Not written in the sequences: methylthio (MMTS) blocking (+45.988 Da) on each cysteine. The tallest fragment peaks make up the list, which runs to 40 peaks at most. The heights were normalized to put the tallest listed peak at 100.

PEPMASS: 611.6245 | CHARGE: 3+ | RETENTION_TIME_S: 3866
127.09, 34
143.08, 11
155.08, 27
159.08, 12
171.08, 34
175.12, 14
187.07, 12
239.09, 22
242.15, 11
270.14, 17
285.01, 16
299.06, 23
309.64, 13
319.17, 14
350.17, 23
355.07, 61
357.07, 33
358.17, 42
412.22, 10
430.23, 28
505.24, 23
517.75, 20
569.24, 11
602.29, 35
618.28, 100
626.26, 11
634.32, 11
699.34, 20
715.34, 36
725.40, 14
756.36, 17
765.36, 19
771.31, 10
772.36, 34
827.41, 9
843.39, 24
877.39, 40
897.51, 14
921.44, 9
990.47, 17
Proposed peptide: GPP(+15.99)GPM(+15.99)GPPGLAGPP(+15.99)GESGR, very weak, 30% or GP(+15.99)P(+15.99)GPMGPPGLAGPP(+15.99)GESGR, very weak, 15% or GPP(+15.99)GP(+15.99)MGPPGLAGPP(+15.99)GESGR, very weak, 15% or something else, weak, 40%
Localization is not certain.
Measured neutral mass: 1831.852 Da
What each peak is (first sequence): 175.12 is y_1; 319.17 is y_3; 505.24 is y_5; 618.28 is y_6; 309.64 is y_6^2; 715.34 is y_7; 358.17 is y_7^2; 772.36 is y_8; 843.39 is y_9; 155.08 is b_2; 569.24 is b_6; 626.26 is b_7; 877.39 is b_10; 990.47 is b_11; 756.36 is b_9-CH4SO; 127.09 is a_2; 143.08 is P(+15.99)G-CO internal; 159.08 is GE-CO internal; 171.08 is P(+15.99)G internal; 187.07 is GE internal; 242.15 is GLA internal

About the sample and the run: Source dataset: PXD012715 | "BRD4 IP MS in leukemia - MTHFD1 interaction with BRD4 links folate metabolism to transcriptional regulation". The biological source of the sample is Homo sapiens. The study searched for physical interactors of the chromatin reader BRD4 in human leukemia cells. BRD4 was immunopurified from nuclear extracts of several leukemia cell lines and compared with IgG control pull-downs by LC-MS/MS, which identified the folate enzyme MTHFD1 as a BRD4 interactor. Sample conditions: material: nuclear extract of leukemia cells; treatment: IgG control pull-down; extract: BRD4 immunopurification, on-bead digest. Proteins were subjected to digestion with trypsin. Recorded with HCD fragmentation (instrument: Q Exactive).